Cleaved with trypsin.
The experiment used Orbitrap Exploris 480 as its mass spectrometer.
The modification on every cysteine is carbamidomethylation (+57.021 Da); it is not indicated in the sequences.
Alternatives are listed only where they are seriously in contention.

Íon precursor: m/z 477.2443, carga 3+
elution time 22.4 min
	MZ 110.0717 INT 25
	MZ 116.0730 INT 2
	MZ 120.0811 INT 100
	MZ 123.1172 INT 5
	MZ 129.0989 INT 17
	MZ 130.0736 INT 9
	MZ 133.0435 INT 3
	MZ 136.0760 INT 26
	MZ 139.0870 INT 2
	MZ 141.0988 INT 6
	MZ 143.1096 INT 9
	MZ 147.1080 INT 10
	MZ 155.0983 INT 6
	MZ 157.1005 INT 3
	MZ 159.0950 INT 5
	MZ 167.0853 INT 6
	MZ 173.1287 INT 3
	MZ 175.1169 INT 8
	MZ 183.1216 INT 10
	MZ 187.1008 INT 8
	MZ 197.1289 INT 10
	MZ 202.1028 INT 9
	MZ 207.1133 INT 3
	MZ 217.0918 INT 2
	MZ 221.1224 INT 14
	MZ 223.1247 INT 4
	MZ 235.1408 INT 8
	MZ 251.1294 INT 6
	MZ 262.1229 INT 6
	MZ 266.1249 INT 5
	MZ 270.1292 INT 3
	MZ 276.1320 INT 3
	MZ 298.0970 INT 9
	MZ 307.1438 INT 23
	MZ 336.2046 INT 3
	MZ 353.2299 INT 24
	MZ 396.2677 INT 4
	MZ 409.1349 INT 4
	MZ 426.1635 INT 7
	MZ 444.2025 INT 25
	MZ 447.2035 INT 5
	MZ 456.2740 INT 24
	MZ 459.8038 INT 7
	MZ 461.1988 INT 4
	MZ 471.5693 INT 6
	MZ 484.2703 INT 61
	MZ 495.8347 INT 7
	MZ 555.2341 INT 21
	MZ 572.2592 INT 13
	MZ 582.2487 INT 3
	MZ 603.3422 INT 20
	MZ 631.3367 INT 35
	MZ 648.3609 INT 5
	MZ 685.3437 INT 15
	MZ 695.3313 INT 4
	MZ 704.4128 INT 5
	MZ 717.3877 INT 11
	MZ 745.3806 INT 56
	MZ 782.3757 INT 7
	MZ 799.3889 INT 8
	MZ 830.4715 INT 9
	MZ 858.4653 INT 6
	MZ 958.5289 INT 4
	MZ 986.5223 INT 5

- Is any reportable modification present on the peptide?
  Yes: an acetaldehyde adduct on the N-terminus.

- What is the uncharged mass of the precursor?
  1428.711 Da, calculated as (m/z − 1.00728) × 3.

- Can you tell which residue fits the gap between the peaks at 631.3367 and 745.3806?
  The interval measures 114.0439 and matches asparagine (N), residue mass 114.0429.

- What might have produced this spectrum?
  {"(+26)-RLGMFNIQHCK": "very likely, 90%"}

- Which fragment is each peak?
  110.0717 imm H; 120.0811 imm F; 133.0435 imm C(cam); 183.1216 b_1; 266.1249 int QH; 298.0970 int HC; 307.1438 y_2; 336.2046 b_3-NH3; 353.2299 b_3; 444.2025 y_3; 456.2740 a_4; 471.5693 prec-NH3+++; 484.2703 b_4; 555.2341 y_4-NH3; 572.2592 y_4; 603.3422 a_5; 631.3367 b_5; 685.3437 y_5; 717.3877 a_6; 745.3806 b_6; 799.3889 y_6; 830.4715 a_7; 858.4653 b_7; 958.5289 a_8; 986.5223 b_8

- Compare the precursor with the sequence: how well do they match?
  Referenced to the computed m/z of 477.2446, the error is -0.5 ppm.

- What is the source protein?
  Alpha-1-antitrypsin (SERPINA1, P01009), residues 247 to 257.